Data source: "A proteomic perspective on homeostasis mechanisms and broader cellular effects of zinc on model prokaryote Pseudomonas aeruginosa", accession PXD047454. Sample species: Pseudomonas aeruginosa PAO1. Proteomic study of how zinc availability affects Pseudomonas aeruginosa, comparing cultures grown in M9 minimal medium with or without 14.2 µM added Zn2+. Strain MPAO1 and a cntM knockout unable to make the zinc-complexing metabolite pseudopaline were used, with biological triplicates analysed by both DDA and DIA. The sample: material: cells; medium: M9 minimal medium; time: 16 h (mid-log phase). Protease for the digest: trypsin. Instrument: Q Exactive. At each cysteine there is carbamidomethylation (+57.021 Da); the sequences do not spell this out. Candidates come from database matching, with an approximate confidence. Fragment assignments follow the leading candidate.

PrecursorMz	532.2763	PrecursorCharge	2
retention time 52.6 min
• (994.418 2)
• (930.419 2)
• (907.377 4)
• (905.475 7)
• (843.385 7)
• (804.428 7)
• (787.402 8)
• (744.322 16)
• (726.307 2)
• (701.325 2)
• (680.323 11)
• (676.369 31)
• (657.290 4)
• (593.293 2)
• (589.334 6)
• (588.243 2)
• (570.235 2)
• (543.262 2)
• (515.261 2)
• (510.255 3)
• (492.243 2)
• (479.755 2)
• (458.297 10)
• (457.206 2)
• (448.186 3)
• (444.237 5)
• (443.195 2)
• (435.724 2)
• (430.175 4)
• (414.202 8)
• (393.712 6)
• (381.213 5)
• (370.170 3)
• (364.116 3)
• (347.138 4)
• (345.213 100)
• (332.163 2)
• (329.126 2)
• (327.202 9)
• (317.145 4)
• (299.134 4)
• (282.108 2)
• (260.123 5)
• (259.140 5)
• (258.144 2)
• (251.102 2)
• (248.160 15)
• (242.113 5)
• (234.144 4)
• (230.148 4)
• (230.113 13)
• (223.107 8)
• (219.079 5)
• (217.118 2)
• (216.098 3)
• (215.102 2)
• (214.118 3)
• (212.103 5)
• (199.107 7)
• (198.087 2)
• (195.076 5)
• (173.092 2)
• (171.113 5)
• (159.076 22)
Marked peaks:
248.160,y2
345.213,y3
458.297,y4
589.334,y5
676.369,y6
804.428,y7
905.475,y8
159.076,b2
260.123,b3
230.148,y2-H2O
327.202,y3-H2O
787.402,y7-NH3
393.712,y7-H2O 2+
444.237,y8-H2O 2+
479.755,y9-H2O 2+
242.113,b3-H2O
370.170,b4-H2O
457.206,b5-H2O
588.243,b6-H2O
701.325,b7-H2O
171.113,internal PT-CO
173.092,internal AT
198.087,internal QS-H2O
199.107,internal PT
212.103,internal TQ-H2O
216.098,internal QS
219.079,internal SM
230.113,internal TQ
299.134,internal TQS-H2O
317.145,internal TQS
329.126,internal QSM-H2O
332.163,internal SMI
347.138,internal QSM
448.186,internal TQSM
Peptide: SATQSMIPTK
Assignment confidence: confident, 99%
Molecular formula: C44H78N12O16S; Calculated mass: 1062.5379 Da; Mass error: +0.1 ppm; Matched intensity: 72%; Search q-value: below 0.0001; From protein: Glyceraldehyde-3-phosphate dehydrogenase (gap, P27726); Protein positions: 202-211; Organism: Pseudomonas aeruginosa; Neutral mass: 1062.538 Da
Probable second peptide in the scan: ASYSM(+15.99)EFSK/2 at m/z 533.23, with y2 234.144, y3 381.213, y4 510.255, y5 657.290, y6 744.322, y8 994.418